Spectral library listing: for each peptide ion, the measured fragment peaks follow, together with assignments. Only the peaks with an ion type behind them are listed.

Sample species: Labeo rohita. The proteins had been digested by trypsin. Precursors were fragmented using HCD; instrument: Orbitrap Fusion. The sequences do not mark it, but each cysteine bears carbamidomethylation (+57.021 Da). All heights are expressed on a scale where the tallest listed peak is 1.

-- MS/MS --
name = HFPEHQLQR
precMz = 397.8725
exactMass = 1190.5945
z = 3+
101.0697 0.08 "imm. Q" / 102.0538 0.15 "imm. E"
110.0700 1.00 "imm. H" / 120.0794 0.18 "imm. F"
158.0894 0.06 "y1-NH3" / 175.1171 0.40 "y1"
257.1367 0.21 "a2" / 285.1328 0.21 "b2"
303.1762 0.06 "y2" / 416.2581 0.12 "y3"
454.2344 0.11 "y7^2+" / 544.3130 0.15 "y4"
681.3804 0.06 "y5"
Match probability: 99%

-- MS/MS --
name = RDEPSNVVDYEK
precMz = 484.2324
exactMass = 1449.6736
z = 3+
129.1008 0.35 "y1-H2O" / 130.0849 0.15 "y1-NH3"
136.0743 0.32 "imm. Y" / 147.1111 0.28 "y1"
251.1001 0.24 "int. DY-CO" / 258.1422 0.24 "y2-H2O"
272.1301 0.15 "b2" / 276.1531 0.19 "y2"
279.0944 0.10 "int. DY" / 284.1253 0.11 "b5-H2O^2+"
373.1799 0.10 "a3" / 401.1747 0.83 "b3"
439.2151 0.36 "y3" / 498.2273 0.09 "b4"
554.2415 0.62 "y4" / 567.2484 0.33 "b5-H2O"
585.2579 0.27 "b5" / 653.3080 0.69 "y5"
671.3019 0.17 "a6" / 699.2997 1.00 "b6"
752.3698 0.12 "y6" / 770.3726 0.14 "a7"
781.3430 0.11 "b7-NH3" / 798.3677 0.11 "b7"
Match probability: 99%